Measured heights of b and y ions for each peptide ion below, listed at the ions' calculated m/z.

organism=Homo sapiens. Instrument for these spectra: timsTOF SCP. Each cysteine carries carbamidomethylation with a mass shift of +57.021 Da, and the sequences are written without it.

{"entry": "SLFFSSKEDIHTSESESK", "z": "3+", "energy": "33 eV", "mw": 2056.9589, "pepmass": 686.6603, "productMz": [234.145, 348.192, 452.704, 509.246, 566.759, 666.294, 669.324, 767.342, 782.360, 848.397, 855.894, 912.918, 929.429, 1017.485, 1041.489], "RelativeIntensity": [51, 59, 91, 100, 89, 42, 29, 39, 60, 68, 37, 7, 72, 25, 30], "assignment": ["y2", "b3", "y8++", "y9++", "y10++", "y6", "b6", "y7", "y14++", "b15++", "y15++", "b16++", "y16++", "y9", "b9"]}

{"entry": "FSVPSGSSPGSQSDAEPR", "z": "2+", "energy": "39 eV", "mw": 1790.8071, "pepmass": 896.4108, "productMz": [587.278, 674.310, 749.346, 990.453, 1043.475, 1458.646], "RelativeIntensity": [51, 56, 21, 100, 69, 64], "assignment": ["y5", "y6", "b8", "b11", "y10", "y15"]}

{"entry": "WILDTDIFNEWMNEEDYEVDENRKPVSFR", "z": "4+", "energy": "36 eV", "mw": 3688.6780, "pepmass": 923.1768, "productMz": [300.171, 303.174, 367.221, 413.255, 528.282, 566.815, 629.329, 733.436, 738.384, 744.356, 819.915, 857.440, 877.429, 941.950, 1063.493, 1247.594, 1417.130], "RelativeIntensity": [60, 29, 93, 14, 46, 94, 52, 49, 37, 100, 67, 31, 35, 73, 50, 15, 31], "assignment": ["b2", "y5++", "y6++", "b3", "b4", "y9++", "b5", "y6", "y12++", "b6", "y13++", "b7", "y14++", "y15++", "y17++", "b10", "y22++"]}

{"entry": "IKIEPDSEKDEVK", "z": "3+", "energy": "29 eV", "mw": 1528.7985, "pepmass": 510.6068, "productMz": [246.181, 355.270, 523.754, 588.275, 644.817, 696.393, 708.864, 747.388, 834.420, 912.467, 949.447, 1046.500], "RelativeIntensity": [59, 27, 100, 62, 70, 28, 79, 62, 56, 42, 15, 64], "assignment": ["y2", "b3", "y9++", "y10++", "y11++", "b6", "y12++", "y6", "y7", "b8", "y8", "y9"]}

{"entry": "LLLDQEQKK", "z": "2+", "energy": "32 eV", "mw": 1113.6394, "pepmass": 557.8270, "productMz": [403.266, 532.309, 660.367, 775.394, 888.479, 1001.563], "RelativeIntensity": [61, 49, 63, 56, 87, 100], "assignment": ["y3", "y4", "y5", "y6", "y7", "y8"]}

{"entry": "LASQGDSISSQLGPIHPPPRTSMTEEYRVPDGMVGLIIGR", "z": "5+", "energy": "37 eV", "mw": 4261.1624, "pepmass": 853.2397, "productMz": [400.219, 457.241, 458.309, 571.393, 572.267, 628.414, 772.384, 796.407, 902.475, 952.999, 1074.506, 1187.590], "RelativeIntensity": [100, 43, 53, 16, 52, 74, 31, 63, 61, 81, 65, 32], "assignment": ["b4", "b5", "y4", "y5", "b6", "y6", "b8", "b16++", "y16++", "y17++", "b11", "b12"]}

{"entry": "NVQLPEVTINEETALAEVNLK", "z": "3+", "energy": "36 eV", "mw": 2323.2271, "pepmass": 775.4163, "productMz": [374.240, 455.261, 473.308, 786.472, 958.557], "RelativeIntensity": [100, 95, 36, 77, 56], "assignment": ["y3", "b4", "y4", "y7", "y9"]}